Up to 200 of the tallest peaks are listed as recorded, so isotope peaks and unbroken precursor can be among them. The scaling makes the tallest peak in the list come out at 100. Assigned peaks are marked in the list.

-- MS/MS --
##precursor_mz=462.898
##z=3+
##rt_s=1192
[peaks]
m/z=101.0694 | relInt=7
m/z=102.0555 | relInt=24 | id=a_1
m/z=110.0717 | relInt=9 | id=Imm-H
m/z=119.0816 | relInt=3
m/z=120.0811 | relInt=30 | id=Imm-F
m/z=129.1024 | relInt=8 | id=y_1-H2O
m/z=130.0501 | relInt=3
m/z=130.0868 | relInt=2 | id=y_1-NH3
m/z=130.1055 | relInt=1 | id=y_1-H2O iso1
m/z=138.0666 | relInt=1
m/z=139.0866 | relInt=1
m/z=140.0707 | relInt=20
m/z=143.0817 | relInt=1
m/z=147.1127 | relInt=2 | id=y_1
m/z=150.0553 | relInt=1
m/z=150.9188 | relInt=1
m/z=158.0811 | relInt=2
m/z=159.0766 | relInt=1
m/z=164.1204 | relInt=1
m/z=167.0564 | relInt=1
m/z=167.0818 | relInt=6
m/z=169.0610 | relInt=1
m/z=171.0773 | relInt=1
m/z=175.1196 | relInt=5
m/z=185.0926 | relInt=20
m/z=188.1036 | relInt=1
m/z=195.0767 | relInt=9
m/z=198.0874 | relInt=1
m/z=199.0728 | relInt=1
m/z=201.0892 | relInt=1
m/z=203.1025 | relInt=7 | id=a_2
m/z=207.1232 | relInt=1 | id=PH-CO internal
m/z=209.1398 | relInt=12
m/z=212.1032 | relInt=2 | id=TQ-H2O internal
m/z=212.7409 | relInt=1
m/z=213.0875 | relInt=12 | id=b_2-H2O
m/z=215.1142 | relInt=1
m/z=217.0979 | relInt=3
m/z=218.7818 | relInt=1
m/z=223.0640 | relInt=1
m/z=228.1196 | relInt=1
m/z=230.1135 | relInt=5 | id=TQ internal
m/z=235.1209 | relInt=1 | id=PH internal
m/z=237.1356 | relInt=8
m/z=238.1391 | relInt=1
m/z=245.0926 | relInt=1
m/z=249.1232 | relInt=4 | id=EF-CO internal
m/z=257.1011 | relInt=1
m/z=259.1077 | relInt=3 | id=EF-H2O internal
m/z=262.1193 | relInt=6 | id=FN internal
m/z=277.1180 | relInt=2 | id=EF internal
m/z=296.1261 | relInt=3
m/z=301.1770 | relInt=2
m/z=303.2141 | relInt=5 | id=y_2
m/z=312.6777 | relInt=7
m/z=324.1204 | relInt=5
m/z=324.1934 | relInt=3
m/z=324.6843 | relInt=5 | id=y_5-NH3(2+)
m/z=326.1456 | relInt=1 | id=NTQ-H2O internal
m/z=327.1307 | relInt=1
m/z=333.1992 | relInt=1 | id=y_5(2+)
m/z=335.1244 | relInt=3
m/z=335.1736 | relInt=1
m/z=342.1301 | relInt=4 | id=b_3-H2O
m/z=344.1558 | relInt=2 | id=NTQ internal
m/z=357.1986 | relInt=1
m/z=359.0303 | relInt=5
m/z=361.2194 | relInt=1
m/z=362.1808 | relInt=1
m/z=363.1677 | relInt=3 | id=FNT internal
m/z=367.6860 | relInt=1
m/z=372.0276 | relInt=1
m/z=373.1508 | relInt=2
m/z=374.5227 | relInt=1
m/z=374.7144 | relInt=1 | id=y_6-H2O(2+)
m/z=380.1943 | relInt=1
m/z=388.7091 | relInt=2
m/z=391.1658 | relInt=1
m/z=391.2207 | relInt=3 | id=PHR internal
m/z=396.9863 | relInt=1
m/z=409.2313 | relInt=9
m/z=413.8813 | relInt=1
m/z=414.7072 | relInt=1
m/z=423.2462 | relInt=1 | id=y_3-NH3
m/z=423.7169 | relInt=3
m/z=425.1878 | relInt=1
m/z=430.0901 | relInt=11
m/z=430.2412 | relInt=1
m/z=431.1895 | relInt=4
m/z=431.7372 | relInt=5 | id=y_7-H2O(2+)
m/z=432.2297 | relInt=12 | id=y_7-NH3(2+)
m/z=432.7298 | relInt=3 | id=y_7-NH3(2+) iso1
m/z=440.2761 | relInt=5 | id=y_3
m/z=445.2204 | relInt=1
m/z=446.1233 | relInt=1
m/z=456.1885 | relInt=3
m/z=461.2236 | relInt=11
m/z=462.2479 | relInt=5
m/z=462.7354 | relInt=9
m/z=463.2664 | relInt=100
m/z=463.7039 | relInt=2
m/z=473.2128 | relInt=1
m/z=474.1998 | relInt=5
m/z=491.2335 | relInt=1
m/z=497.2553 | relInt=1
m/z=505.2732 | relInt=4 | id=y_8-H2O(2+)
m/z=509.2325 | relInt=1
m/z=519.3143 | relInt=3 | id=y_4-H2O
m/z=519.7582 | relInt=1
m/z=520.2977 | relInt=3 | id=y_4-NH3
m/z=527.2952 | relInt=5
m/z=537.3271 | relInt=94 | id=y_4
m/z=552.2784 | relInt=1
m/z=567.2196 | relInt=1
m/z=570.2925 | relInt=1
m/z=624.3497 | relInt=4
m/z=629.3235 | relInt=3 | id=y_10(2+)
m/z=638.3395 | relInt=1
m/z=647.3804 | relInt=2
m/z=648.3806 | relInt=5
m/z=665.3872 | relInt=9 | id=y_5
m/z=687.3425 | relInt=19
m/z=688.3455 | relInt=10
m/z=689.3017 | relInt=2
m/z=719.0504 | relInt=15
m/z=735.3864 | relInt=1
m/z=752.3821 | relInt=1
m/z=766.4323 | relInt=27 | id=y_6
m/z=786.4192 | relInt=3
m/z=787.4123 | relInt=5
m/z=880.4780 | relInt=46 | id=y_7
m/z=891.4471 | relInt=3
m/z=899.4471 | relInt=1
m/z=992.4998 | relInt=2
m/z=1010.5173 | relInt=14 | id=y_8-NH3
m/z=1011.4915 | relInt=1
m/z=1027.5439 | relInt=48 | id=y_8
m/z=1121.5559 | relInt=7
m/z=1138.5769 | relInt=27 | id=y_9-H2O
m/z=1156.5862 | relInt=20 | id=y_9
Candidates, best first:
1) ETEFNTQPHRK	0.99
Modifications: none
Formula: C59H91N19O20
Explained intensity: 53%
Bonds covered: 10 of 10
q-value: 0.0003
Protein: Protein ILRUN (ILRUN, Q9H6K1)
Residues: 195-205
Organism: Homo sapiens
Order not shown by the fragments: none

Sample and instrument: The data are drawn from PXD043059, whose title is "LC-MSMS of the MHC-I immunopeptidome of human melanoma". The analysed material came from Homo sapiens. Conditions of this sample: extract: MHC class I immunoprecipitated peptides. Digestion: none; peptides measured without protease treatment. Data were collected on orbitrap.